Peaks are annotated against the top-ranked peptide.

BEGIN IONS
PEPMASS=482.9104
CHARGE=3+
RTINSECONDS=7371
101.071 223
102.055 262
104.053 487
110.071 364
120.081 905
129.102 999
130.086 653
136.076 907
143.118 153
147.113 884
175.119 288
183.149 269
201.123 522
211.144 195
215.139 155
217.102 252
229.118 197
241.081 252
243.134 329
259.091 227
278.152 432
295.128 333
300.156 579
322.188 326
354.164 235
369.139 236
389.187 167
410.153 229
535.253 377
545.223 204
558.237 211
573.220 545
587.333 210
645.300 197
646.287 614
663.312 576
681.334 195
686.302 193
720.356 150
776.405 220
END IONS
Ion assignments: 147.113 -> y1 | 278.152 -> y2 | 535.253 -> y4 | 663.312 -> y5 | 776.405 -> y6 | 259.091 -> b2 | 558.237 -> b5 | 129.102 -> y1-H2O | 130.086 -> y1-NH3 | 389.187 -> y3-NH3 | 645.300 -> y5-H2O | 646.287 -> y5-NH3 | 241.081 -> b2-H2O | 354.164 -> b3-H2O | 102.055 -> a1 | 300.156 -> internal LEG | 101.071 -> imm(Q) | 104.053 -> imm(M)
Peptide call: EELEGLIQEQMK (confident)
PTMs: none
Precursor mass error: +1.5 ppm
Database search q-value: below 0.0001
From protein: Beta-adducin (ADD2, P35612)
Species: Homo sapiens
Precursor neutral mass: 1445.709 Da

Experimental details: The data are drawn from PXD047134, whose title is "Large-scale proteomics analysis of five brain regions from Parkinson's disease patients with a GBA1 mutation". Organism of origin: Homo sapiens. Recorded for this sample: material: brain tissue; clinical group: idiopathic Parkinson's disease. The protein sample was treated with trypsin for digestion. How were the spectra acquired? On Q Exactive HF, using HCD.